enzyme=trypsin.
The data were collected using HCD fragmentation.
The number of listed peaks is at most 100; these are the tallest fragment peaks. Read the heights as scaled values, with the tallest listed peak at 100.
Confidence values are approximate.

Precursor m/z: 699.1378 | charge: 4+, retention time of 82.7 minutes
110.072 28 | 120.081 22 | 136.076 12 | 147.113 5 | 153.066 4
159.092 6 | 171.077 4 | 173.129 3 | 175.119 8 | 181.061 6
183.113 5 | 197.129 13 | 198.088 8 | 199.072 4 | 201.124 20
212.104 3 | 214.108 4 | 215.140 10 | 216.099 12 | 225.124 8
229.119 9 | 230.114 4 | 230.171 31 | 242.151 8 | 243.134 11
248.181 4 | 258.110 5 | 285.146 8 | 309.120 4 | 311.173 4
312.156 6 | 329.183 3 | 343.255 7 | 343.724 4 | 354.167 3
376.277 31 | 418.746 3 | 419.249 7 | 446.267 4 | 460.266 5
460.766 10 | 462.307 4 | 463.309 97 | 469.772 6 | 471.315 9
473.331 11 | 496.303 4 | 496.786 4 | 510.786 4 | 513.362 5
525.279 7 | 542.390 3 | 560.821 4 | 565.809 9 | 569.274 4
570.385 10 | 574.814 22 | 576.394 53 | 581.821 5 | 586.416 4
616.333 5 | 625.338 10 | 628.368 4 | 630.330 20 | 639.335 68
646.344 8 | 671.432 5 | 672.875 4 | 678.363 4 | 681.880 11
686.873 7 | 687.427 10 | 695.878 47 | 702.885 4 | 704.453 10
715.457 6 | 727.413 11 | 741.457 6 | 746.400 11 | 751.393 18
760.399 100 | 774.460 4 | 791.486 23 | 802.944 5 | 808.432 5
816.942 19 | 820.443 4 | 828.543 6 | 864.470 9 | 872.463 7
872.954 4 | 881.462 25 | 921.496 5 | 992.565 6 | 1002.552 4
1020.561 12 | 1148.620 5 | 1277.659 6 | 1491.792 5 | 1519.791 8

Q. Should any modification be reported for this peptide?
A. Yes, this peptide has a TMT 6/10/11-plex tag on K22.

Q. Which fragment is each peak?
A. 376.277 y1 | 463.309 y2 | 576.394 y3 | 704.453 y4 | 791.486 y5 | 229.119 b2 | 727.413 b6 | 864.470 b7 | 921.496 b8 | 1020.561 b9 | 510.786 b9^2 | 1148.620 b10 | 574.814 b10^2 | 1277.659 b11 | 639.335 b11^2 | 695.878 b12^2 | 1519.791 b13 | 760.399 b13^2 | 816.942 b14^2 | 881.462 b15^2 | 687.427 y4-NH3 | 343.724 y4-H2O^2 | 774.460 y5-NH3 | 312.156 b3-H2O | 1002.552 b9-H2O | 565.809 b10-H2O^2 | 630.330 b11-H2O^2 | 686.873 b12-H2O^2 | 751.393 b13-H2O^2 | 808.432 b14-NH3^2 | 872.463 b15-H2O^2 | 872.954 b15-NH3^2 | 201.124 a2 | 992.565 a9 | 1491.792 a13 | 198.088 internal QS-H2O | 212.104 internal TQ-H2O | 215.140 internal EL-CO | 216.099 internal QS | 225.124 internal EL-H2O | 230.114 internal TQ | 242.151 internal QL | 243.134 internal EL | 258.110 internal QE | 311.173 internal VTQ-H2O | 329.183 internal VTQ | 110.072 immonium H | 230.171 tag ion

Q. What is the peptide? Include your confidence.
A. EVTQLRHGVQELEIELQSQLSK(tmt) [almost certain, 99%]

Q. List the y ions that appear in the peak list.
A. y1, y2, y3, y4 and y5.

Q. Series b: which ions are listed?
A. b2, b6, b7, b8, b9, b10, b11, b12, b13, b14 and b15.